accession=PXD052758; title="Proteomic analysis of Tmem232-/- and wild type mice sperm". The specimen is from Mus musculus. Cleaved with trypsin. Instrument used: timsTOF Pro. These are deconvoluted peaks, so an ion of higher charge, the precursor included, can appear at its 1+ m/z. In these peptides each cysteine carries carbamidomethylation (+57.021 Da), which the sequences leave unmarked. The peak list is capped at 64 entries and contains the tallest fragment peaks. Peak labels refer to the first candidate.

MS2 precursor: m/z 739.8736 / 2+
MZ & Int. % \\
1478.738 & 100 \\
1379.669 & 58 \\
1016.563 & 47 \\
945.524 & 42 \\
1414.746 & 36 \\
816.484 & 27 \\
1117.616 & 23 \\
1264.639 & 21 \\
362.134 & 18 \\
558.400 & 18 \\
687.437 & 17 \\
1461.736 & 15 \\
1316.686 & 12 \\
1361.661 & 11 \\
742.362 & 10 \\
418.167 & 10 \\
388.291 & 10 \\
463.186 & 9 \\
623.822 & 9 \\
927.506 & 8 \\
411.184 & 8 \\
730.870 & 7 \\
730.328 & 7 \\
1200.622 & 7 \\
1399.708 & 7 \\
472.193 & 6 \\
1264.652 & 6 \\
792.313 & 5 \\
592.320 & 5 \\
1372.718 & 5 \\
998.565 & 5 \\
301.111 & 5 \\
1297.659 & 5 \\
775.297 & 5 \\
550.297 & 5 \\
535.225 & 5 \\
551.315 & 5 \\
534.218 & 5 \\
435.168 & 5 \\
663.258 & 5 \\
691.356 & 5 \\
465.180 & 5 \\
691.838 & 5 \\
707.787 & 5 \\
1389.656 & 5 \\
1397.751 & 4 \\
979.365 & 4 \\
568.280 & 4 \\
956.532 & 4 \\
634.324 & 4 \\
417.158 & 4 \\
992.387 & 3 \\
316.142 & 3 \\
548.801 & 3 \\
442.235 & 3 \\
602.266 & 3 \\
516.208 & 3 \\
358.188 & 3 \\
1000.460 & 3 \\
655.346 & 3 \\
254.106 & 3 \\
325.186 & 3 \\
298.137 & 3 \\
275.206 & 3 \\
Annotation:
| m/z | ion |
|---|---|
| 1478.738 | precursor |
| 1379.669 | y_12 |
| 1016.563 | y_9 |
| 945.524 | y_8 |
| 816.484 | y_7 |
| 1117.616 | y_10 |
| 1264.639 | y_11 |
| 362.134 | b_3 |
| 558.400 | y_5 |
| 687.437 | y_6 |
| 1361.661 | y_12-H2O |
| 388.291 | y_3 |
| 463.186 | b_4 |
| 623.822 | y_11-H2O 2+ |
| 927.506 | y_8-H2O |
| 730.870 | precursor-H2O 2+ |
| 792.313 | b_7 |
| 998.565 | y_9-H2O |
| 550.297 | y_10-H2O 2+ |
| 534.218 | b_5 |
| 663.258 | b_6 |
| 516.208 | b_5-H2O |
| 298.137 | b_3-CH4SO |
| 275.206 | y_2 |
Possible sequences: {"VN(+0.98)M(+15.99)TAEEEGLLKK": "confident"}
Calculated monoisotopic mass: 1477.7334 Da; Error: -0.5 ppm; Intensity explained: 65%; Backbone bonds with an ion: 10 of 12; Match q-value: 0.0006; Residues the ladder does not order: G9-L10